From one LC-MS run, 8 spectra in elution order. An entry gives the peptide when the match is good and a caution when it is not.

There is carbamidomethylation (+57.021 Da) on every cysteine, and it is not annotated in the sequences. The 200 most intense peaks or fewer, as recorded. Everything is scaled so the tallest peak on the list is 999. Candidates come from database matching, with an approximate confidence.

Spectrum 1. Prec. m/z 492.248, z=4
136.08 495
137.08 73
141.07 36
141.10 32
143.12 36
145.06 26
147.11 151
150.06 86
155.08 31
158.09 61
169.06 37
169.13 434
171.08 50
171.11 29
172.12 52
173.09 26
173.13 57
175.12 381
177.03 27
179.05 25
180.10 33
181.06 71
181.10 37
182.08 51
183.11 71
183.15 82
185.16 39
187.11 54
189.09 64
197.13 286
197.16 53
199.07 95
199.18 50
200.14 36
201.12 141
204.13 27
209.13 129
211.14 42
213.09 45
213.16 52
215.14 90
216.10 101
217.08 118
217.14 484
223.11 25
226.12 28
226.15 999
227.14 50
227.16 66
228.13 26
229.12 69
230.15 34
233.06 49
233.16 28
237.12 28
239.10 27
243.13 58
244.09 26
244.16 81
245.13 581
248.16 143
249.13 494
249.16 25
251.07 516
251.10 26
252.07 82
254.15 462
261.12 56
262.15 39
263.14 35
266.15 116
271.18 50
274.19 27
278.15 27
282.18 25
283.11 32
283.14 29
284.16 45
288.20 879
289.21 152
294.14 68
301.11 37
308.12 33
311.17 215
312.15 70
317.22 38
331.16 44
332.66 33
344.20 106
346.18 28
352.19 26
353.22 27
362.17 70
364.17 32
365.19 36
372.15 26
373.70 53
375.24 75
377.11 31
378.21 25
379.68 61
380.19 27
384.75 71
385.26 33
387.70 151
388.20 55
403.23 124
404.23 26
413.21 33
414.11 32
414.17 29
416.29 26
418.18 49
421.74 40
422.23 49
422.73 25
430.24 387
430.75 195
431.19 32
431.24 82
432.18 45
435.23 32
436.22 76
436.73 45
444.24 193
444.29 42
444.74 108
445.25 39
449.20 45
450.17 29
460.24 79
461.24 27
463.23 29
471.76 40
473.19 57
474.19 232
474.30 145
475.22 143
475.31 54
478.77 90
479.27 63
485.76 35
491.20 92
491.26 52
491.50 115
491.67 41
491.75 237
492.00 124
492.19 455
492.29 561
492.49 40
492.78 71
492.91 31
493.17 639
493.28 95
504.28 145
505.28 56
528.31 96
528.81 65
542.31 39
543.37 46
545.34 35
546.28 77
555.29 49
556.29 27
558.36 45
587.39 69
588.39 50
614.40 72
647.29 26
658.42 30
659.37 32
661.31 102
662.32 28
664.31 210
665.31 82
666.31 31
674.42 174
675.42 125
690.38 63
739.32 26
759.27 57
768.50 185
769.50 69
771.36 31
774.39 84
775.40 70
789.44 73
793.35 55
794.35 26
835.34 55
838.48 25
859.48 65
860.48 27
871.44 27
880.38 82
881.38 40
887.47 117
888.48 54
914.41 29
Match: RTCKDLIPVSECTDIR picked at isotope +3, 0.90
Peaks accounted for: 175.12: y(1), 288.20: y(2), 403.23: y(3), 504.28: y(4), 664.31: y(5), 332.66: y(5)++, 793.35: y(6), 880.38: y(7), 418.18: b(3), 546.28: b(4), 661.31: b(5), 331.16: b(5)++, 774.39: b(6), 387.70: b(6)++, 887.47: b(7), 444.24: b(7)++, 542.31: b(9)++, 158.09: y(1)-NH3, 271.18: y(2)-NH3, 859.48: a(7), 491.50: precursor++++, 266.15: internal PVS-H2O, 284.16: internal PVS, 377.11: internal SEC, 413.21: internal PVSE, 289.21: y(2) isotope, 388.20: b(6)++ isotope, 404.23: y(3) isotope, 444.74: b(7)++ isotope, 445.25: b(7)++ 2nd isotope, 491.75: precursor++++ isotope, 492.00: precursor++++ 2nd isotope, 505.28: y(4) isotope, 662.32: b(5) isotope, 665.31: y(5) isotope, 666.31: y(5) 2nd isotope, 775.40: b(6) isotope, 794.35: y(6) isotope, 860.48: a(7) isotope, 881.38: y(7) isotope, 888.48: b(7) isotope

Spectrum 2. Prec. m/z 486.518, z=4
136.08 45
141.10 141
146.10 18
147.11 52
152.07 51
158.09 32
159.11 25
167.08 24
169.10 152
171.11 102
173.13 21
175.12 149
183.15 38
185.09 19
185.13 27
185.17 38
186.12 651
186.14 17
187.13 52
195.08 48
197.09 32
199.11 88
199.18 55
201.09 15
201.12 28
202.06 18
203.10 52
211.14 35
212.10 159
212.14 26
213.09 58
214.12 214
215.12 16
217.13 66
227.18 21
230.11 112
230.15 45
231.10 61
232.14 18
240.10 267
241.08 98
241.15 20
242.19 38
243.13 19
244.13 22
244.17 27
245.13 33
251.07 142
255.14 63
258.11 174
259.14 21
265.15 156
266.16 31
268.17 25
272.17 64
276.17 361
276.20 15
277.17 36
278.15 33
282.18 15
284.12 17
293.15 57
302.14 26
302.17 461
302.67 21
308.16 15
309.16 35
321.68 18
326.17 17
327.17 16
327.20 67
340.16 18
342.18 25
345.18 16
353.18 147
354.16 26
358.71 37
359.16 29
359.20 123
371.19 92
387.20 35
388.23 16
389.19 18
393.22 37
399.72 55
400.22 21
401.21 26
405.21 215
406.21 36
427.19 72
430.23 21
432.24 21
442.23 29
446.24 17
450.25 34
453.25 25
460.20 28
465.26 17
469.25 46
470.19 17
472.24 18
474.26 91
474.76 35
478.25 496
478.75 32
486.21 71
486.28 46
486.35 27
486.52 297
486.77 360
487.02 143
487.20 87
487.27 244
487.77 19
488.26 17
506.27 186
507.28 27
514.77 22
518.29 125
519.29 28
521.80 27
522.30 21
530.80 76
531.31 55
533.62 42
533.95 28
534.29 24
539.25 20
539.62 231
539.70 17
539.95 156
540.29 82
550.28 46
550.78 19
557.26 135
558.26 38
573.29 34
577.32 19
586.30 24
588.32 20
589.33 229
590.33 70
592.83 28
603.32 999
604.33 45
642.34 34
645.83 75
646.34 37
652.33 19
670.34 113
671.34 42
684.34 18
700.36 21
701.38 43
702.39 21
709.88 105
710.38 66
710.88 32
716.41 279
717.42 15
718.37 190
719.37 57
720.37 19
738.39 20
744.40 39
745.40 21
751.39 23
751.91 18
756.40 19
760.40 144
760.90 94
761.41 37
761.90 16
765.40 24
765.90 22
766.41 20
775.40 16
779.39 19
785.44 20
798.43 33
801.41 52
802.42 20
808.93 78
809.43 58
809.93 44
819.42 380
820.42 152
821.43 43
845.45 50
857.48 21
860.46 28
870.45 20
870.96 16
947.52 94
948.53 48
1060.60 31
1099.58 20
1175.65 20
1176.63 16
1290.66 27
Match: NVIPSK[Methyl]DDIKTEAVE[Methyl]TR, 0.60 or NVIPSKD[Methyl]DIKTEAVE[Methyl]TR, 0.10 or NVIPSKDD[Methyl]IKTEAVE[Methyl]TR, 0.05
Peaks accounted for, taking the likeliest candidate: 175.12: y(1), 276.17: y(2), 518.29: y(4), 589.33: y(5), 718.37: y(6), 819.42: y(7), 947.52: y(8), 474.26: y(8)++, 1060.60: y(9), 530.80: y(9)++, 588.32: y(10)++, 1290.66: y(11), 645.83: y(11)++, 760.40: y(13)++, 808.93: y(14)++, 539.62: y(14)+++, 577.32: y(15)+++, 214.12: b(2), 327.20: b(3), 442.23: b(8)++, 158.09: y(1)-NH3, 259.14: y(2)-NH3, 401.21: y(3)-H2O, 700.36: y(6)-H2O, 801.41: y(7)-H2O, 465.26: y(8)-H2O++, 521.80: y(9)-H2O++, 197.09: b(2)-NH3, 751.39: b(7)-NH3, 186.12: a(2), 486.52: precursor++++, 284.12: internal TEA-H2O, 302.14: internal TEA, 327.17: internal SK[Methyl]D-H2O, 345.18: internal SK[Methyl]D, 430.23: internal KTEA, 460.20: internal SK[Methyl]DD, 472.24: internal DDIK, 557.26: internal PSK[Methyl]DD, 670.34: internal PSK[Methyl]DDI, 187.13: a(2) isotope, 215.12: b(2) isotope, 277.17: y(2) isotope, 474.76: y(8)++ isotope, 486.77: precursor++++ isotope, 487.02: precursor++++ 2nd isotope, 487.27: precursor++++ 3rd isotope, 519.29: y(4) isotope, 522.30: y(9)-H2O++ isotope, 531.31: y(9)++ isotope, 539.95: y(14)+++ isotope, 540.29: y(14)+++ 2nd isotope, 558.26: internal PSK[Methyl]DD isotope, 590.33: y(5) isotope, 671.34: internal PSK[Methyl]DDI isotope, 719.37: y(6) isotope, 720.37: y(6) 2nd isotope, 760.90: y(13)++ isotope, 761.41: y(13)++ 2nd isotope, 809.43: y(14)++ isotope, 809.93: y(14)++ 2nd isotope, 820.42: y(7) isotope, 821.43: y(7) 2nd isotope, 948.53: y(8) isotope

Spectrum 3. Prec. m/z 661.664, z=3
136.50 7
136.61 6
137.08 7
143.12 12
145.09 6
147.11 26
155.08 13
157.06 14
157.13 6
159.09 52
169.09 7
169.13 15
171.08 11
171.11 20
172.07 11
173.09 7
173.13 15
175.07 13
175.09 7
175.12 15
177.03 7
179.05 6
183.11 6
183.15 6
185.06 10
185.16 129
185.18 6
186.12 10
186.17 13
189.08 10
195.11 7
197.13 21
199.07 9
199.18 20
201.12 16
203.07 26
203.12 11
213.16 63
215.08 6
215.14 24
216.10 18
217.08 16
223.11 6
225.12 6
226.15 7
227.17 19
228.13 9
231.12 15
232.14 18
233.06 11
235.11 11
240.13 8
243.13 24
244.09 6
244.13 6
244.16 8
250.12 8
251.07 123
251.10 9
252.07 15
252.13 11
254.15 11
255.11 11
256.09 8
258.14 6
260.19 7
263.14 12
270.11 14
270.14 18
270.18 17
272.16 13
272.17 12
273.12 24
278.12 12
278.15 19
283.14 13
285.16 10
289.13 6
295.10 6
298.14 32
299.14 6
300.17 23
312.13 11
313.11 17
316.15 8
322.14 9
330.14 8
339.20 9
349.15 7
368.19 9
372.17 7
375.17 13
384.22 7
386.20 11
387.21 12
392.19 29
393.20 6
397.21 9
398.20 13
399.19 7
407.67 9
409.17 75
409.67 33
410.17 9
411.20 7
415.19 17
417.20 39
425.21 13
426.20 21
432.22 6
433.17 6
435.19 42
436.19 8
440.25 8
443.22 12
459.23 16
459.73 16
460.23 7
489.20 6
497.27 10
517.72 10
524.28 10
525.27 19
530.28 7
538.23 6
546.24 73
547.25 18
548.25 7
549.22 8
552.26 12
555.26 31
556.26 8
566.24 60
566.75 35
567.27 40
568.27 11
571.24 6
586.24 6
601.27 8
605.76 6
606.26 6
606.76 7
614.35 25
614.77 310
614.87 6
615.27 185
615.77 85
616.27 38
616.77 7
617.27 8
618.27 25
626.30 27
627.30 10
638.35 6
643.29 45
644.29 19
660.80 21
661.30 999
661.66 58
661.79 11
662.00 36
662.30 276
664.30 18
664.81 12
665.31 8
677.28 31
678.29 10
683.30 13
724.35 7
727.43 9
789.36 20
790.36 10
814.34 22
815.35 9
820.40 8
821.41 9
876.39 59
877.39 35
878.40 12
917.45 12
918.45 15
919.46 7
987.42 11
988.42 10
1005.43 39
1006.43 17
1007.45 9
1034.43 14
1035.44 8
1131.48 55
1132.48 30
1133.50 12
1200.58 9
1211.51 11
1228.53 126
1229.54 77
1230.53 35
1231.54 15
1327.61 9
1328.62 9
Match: VLGNTGIVPPGYHMPNCR picked at isotope +1, 0.98
Peaks accounted for: 175.12: y(1), 546.24: y(4), 677.28: y(5), 814.34: y(6), 407.67: y(6)++, 489.20: y(7)++, 1034.43: y(8), 517.72: y(8)++, 1131.48: y(9), 566.24: y(9)++, 1228.53: y(10), 614.77: y(10)++, 1327.61: y(11), 664.30: y(11)++, 213.16: b(2), 270.18: b(3), 384.22: b(4), 1211.51: y(10)-NH3, 606.26: y(10)-NH3++, 524.28: b(6)-H2O, 525.27: b(6)-NH3, 638.35: b(7)-NH3, 185.16: a(2), 252.13: internal PPG, 255.11: internal GNT-H2O, 273.12: internal GNT, 285.16: internal LGN, 330.14: internal GNTG, 386.20: internal LGNT, 552.26: internal PPGYH, 586.24: internal PGYHM, 683.30: internal PPGYHM, 186.17: a(2) isotope, 547.25: y(4) isotope, 548.25: y(4) 2nd isotope, 566.75: y(9)++ isotope, 606.76: y(10)-NH3++ isotope, 615.27: y(10)++ isotope, 615.77: y(10)++ 2nd isotope, 616.27: y(10)++ 3rd isotope, 678.29: y(5) isotope, 815.35: y(6) isotope, 1132.48: y(9) isotope, 1229.54: y(10) isotope, 1230.53: y(10) 2nd isotope, 1231.54: y(10) 3rd isotope, 1328.62: y(11) isotope

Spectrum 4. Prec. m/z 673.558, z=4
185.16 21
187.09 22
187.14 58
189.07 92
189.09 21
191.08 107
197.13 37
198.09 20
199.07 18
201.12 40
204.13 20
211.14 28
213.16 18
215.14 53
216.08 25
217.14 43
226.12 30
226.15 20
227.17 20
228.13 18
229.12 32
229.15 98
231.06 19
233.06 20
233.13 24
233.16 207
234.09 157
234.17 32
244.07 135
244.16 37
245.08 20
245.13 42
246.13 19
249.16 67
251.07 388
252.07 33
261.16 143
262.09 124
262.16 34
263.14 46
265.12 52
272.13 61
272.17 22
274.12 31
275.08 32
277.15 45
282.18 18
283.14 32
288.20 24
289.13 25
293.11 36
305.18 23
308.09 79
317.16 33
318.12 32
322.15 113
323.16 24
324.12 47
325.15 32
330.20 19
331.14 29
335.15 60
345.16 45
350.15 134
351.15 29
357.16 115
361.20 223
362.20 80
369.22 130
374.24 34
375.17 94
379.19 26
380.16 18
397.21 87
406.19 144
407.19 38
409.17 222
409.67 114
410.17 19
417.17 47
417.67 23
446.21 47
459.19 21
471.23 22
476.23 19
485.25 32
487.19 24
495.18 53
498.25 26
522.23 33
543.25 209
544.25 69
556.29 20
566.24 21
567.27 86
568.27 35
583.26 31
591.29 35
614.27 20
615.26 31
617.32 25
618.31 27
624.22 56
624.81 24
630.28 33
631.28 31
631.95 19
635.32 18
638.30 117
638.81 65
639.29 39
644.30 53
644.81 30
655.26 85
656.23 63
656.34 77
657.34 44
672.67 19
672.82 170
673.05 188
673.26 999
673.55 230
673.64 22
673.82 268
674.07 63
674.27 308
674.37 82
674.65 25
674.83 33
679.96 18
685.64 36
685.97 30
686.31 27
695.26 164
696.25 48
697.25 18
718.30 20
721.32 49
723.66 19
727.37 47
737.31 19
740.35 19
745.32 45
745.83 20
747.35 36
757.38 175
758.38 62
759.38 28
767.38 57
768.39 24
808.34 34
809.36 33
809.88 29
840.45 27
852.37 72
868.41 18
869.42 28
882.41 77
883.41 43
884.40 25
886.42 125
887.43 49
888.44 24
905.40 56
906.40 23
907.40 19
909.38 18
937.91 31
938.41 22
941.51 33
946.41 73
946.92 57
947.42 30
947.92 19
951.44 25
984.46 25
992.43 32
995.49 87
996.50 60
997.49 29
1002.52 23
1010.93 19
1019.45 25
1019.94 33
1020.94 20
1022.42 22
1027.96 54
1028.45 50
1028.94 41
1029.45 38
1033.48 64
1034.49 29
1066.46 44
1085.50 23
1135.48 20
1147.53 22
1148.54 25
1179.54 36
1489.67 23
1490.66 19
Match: CTLFLYGGCKGNGNNFETLHACR picked at isotope +2, 0.95
Peaks accounted for: 335.15: y(2), 406.19: y(3), 543.25: y(4), 272.13: y(4)++, 757.38: y(6), 379.19: y(6)++, 886.42: y(7), 1033.48: y(8), 1147.53: y(9), 1489.67: y(13), 745.32: y(13)++, 946.41: y(17)++, 1027.96: y(18)++, 685.64: y(18)+++, 262.09: b(2), 375.17: b(3), 522.23: b(4), 635.32: b(5), 318.12: y(2)-NH3, 639.29: y(5)-NH3, 740.35: y(6)-NH3, 868.41: y(7)-H2O, 909.38: y(16)-NH3++, 937.91: y(17)-NH3++, 1019.45: y(18)-NH3++, 244.07: b(2)-H2O, 357.16: b(3)-H2O, 617.32: b(5)-H2O, 234.09: a(2), 673.05: precursor++++, 275.08: internal GGC, 374.24: internal LFL, 245.08: b(2)-H2O isotope, 407.19: y(3) isotope, 544.25: y(4) isotope, 685.97: y(18)+++ isotope, 686.31: y(18)+++ 2nd isotope, 758.38: y(6) isotope, 759.38: y(6) 2nd isotope, 869.42: y(7)-H2O isotope, 887.43: y(7) isotope, 888.44: y(7) 2nd isotope, 938.41: y(17)-NH3++ isotope, 946.92: y(17)++ isotope, 947.42: y(17)++ 2nd isotope, 947.92: y(17)++ 3rd isotope, 1028.45: y(18)++ isotope, 1028.94: y(18)++ 2nd isotope, 1029.45: y(18)++ 3rd isotope, 1034.49: y(8) isotope, 1148.54: y(9) isotope, 1490.66: y(13) isotope

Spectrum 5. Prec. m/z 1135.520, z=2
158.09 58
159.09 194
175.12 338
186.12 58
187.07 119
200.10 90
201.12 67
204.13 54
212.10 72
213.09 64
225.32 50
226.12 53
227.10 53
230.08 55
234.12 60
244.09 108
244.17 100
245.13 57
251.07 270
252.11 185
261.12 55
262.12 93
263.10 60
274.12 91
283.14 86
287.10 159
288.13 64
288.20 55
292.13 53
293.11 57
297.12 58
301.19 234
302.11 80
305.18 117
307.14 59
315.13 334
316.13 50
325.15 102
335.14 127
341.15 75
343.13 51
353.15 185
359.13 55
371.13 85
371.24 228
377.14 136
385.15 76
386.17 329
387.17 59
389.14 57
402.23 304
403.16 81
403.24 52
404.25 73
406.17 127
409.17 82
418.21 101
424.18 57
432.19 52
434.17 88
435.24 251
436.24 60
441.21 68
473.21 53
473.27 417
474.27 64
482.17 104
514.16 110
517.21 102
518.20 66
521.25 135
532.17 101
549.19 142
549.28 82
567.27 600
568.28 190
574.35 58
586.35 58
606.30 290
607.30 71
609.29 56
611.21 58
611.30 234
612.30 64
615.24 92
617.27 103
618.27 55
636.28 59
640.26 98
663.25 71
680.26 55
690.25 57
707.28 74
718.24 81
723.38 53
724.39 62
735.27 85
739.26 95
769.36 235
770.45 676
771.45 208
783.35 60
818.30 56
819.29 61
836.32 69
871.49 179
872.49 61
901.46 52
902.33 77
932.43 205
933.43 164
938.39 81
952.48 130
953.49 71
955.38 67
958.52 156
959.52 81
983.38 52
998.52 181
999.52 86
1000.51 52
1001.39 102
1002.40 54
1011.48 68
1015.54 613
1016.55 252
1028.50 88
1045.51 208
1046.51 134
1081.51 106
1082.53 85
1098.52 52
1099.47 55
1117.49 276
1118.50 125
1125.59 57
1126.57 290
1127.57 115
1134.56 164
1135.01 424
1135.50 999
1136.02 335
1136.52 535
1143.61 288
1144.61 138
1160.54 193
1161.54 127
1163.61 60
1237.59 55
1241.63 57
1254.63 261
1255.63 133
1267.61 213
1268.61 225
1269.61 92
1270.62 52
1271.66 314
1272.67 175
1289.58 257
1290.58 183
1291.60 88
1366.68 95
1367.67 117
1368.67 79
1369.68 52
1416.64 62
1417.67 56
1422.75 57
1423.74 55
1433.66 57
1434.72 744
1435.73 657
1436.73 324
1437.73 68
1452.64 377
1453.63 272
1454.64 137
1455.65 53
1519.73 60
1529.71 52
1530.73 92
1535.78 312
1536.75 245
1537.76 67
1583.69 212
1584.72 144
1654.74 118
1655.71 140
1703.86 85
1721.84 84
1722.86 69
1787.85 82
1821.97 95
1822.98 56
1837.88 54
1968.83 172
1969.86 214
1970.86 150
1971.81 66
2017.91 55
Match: RKADQAM[Oxidation]YEDLYYGNPYR picked at isotope +1, 0.95
Peaks accounted for: 175.12: y(1), 435.24: y(3), 549.28: y(4), 606.30: y(5), 769.36: y(6), 932.43: y(7), 1045.51: y(8), 1160.54: y(9), 1289.58: y(10), 1452.64: y(11), 158.09: y(1)-NH3, 418.21: y(3)-NH3, 636.28: y(10)-H2O++, 436.24: y(3) isotope, 607.30: y(5) isotope, 933.43: y(7) isotope, 1046.51: y(8) isotope, 1161.54: y(9) isotope, 1290.58: y(10) isotope

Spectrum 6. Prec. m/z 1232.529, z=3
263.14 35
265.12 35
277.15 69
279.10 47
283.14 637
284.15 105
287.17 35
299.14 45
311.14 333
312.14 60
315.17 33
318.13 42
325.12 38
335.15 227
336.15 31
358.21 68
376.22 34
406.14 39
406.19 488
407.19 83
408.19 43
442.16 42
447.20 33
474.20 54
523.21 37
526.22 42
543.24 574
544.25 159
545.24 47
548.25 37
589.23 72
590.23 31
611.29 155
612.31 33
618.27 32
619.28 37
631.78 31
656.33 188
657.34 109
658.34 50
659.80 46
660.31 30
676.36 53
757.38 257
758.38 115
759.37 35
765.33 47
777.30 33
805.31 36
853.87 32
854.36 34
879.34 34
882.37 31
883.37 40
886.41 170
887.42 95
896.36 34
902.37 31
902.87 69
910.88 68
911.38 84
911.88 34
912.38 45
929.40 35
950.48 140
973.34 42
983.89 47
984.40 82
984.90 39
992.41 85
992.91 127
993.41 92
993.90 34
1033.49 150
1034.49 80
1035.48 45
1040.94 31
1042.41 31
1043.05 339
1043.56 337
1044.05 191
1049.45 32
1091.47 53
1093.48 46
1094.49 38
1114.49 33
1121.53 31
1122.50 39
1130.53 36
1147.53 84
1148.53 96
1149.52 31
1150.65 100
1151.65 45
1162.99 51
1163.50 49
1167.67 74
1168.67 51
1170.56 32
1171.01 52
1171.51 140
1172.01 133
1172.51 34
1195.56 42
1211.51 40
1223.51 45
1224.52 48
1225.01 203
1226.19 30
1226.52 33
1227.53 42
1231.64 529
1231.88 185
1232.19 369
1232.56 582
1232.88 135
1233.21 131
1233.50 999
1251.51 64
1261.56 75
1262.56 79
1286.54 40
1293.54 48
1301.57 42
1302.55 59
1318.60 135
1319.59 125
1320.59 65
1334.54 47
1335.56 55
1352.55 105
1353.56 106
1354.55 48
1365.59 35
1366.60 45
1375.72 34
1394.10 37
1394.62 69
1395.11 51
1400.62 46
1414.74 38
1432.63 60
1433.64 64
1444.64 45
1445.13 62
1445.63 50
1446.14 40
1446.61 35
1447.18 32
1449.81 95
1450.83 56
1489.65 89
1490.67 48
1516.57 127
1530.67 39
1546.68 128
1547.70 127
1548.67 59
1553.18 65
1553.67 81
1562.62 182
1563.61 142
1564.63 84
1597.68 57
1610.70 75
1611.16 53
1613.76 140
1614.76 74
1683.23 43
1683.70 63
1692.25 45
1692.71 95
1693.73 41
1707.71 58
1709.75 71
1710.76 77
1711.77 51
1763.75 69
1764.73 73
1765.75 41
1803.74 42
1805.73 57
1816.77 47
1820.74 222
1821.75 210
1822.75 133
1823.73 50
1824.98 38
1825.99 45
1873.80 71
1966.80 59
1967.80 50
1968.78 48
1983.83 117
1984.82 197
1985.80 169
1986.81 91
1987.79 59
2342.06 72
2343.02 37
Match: FYYDSETGKCTPFIYGGCGGNGNNFETLHACR picked at isotope +3, 0.99
Peaks accounted for: 335.15: y(2), 406.19: y(3), 543.24: y(4), 656.33: y(5), 757.38: y(6), 886.41: y(7), 1033.49: y(8), 1147.53: y(9), 1261.56: y(10), 1318.60: y(11), 659.80: y(11)++, 1432.63: y(12), 1489.65: y(13), 1546.68: y(14), 853.87: y(15)++, 1763.75: y(16), 882.37: y(16)++, 1820.74: y(17), 910.88: y(17)++, 1983.83: y(18), 992.41: y(18)++, 1122.50: y(20)++, 1171.01: y(21)++, 1365.59: y(24)++, 1394.10: y(25)++, 1444.64: y(26)++, 311.14: b(2), 474.20: b(3), 589.23: b(4), 805.31: b(6), 1091.47: b(9), 1251.51: b(10), 1352.55: b(11), 1709.75: b(14), 318.13: y(2)-NH3, 526.22: y(4)-NH3, 765.33: y(14)-NH3++, 1803.74: y(17)-NH3, 902.37: y(17)-NH3++, 1966.80: y(18)-NH3, 983.89: y(18)-NH3++, 1683.23: y(30)-NH3++, 1764.73: y(31)-NH3++, 1334.54: b(11)-H2O, 1692.71: b(14)-NH3, 283.14: a(2), 777.30: a(6), 1223.51: a(10), 277.15: internal IY, 279.10: internal YD, 287.17: internal TGK, 358.21: internal PFI, 442.16: internal YYD, 447.20: internal TGKC, 284.15: a(2) isotope, 312.14: b(2) isotope, 336.15: y(2) isotope, 407.19: y(3) isotope, 544.25: y(4) isotope, 590.23: b(4) isotope, 660.31: y(11)++ isotope, 758.38: y(6) isotope, 887.42: y(7) isotope, 902.87: y(17)-NH3++ isotope, 911.38: y(17)++ isotope, 911.88: y(17)++ 2nd isotope, 912.38: y(17)++ 3rd isotope, 984.40: y(18)-NH3++ isotope, 984.90: y(18)-NH3++ 2nd isotope, 992.91: y(18)++ isotope, 993.41: y(18)++ 2nd isotope, 1034.49: y(8) isotope, 1148.53: y(9) isotope, 1149.52: y(9) 2nd isotope, 1171.51: y(21)++ isotope, 1172.01: y(21)++ 2nd isotope, 1172.51: y(21)++ 3rd isotope, 1224.52: a(10) isotope, 1262.56: y(10) isotope, 1353.56: b(11) isotope, 1445.13: y(26)++ isotope, 1445.63: y(26)++ 2nd isotope, 1446.14: y(26)++ 3rd isotope, 1710.76: b(14) isotope, 1711.77: b(14) 2nd isotope, 1821.75: y(17) isotope, 1822.75: y(17) 2nd isotope, 1967.80: y(18)-NH3 isotope, 1984.82: y(18) isotope

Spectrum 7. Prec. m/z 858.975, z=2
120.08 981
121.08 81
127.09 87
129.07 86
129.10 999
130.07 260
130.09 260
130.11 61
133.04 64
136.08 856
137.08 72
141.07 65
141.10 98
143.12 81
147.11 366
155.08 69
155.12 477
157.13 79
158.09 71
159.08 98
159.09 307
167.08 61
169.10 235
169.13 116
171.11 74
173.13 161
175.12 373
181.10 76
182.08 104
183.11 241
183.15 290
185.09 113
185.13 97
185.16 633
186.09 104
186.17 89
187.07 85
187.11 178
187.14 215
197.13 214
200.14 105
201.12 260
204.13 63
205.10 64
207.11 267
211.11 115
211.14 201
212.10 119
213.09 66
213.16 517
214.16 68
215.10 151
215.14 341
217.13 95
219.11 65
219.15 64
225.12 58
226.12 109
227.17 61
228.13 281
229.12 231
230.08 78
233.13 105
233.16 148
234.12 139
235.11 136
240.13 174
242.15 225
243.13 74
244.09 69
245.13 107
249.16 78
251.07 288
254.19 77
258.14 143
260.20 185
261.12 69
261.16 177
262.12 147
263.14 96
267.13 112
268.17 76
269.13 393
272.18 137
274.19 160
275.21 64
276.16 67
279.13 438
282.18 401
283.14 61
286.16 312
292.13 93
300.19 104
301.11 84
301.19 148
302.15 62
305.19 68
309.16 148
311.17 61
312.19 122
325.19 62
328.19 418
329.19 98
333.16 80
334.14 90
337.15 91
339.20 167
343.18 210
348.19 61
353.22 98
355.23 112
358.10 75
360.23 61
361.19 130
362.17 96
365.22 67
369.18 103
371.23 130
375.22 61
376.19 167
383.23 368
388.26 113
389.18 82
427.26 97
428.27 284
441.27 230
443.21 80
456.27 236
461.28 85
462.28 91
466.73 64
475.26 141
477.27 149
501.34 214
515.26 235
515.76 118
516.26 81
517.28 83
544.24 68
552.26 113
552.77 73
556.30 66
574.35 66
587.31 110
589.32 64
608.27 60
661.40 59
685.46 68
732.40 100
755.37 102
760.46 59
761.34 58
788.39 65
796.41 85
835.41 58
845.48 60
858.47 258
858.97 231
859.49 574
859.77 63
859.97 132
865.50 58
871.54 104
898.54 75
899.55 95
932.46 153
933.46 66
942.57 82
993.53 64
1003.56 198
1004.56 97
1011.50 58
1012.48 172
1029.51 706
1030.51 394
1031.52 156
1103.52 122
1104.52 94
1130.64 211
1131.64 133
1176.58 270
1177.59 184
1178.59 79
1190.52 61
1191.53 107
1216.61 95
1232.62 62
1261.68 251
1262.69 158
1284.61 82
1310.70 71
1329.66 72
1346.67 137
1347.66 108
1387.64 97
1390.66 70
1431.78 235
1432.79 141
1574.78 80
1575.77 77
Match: [Delta:H(2)C(2)]-MKGIMTSAGEAILQIK, 0.80
Peaks accounted for: 147.11: y(1), 260.20: y(2), 388.26: y(3), 501.34: y(4), 685.46: y(6), 871.54: y(8), 942.57: y(9), 1130.64: y(11), 1261.68: y(12), 1431.78: y(14), 286.16: b(2), 343.18: b(3), 456.27: b(4), 587.31: b(5), 1103.52: b(11), 552.26: b(11)++, 1216.61: b(12), 129.10: y(1)-H2O, 130.09: y(1)-NH3, 371.23: y(3)-NH3, 427.26: y(8)-H2O++, 269.13: b(2)-NH3, 130.07: a(1), 428.27: a(4), 130.11: y(1)-H2O isotope, 552.77: b(11)++ isotope, 1104.52: b(11) isotope, 1131.64: y(11) isotope, 1262.69: y(12) isotope, 1432.79: y(14) isotope

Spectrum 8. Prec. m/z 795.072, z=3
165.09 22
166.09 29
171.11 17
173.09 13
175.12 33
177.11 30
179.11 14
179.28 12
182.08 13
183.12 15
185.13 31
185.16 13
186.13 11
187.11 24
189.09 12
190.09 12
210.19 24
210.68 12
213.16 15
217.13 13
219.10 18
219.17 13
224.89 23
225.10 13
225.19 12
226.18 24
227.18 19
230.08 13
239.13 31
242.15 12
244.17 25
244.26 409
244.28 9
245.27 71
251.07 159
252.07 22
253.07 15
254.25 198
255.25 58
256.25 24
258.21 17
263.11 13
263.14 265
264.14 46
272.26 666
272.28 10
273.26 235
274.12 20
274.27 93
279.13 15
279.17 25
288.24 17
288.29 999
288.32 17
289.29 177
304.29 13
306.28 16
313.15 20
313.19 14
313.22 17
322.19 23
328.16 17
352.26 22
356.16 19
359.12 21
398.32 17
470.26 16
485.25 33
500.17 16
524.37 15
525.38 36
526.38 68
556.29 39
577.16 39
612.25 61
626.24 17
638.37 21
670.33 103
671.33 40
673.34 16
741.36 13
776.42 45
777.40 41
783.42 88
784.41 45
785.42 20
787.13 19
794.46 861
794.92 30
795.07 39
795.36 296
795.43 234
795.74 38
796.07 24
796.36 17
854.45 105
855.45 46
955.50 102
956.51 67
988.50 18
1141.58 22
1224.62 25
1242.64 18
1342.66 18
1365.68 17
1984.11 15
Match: unassigned

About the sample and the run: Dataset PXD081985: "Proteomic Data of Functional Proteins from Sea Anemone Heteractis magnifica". For digestion, trypsin was used. The spectra come from Q Exactive, and fragmentation was by HCD.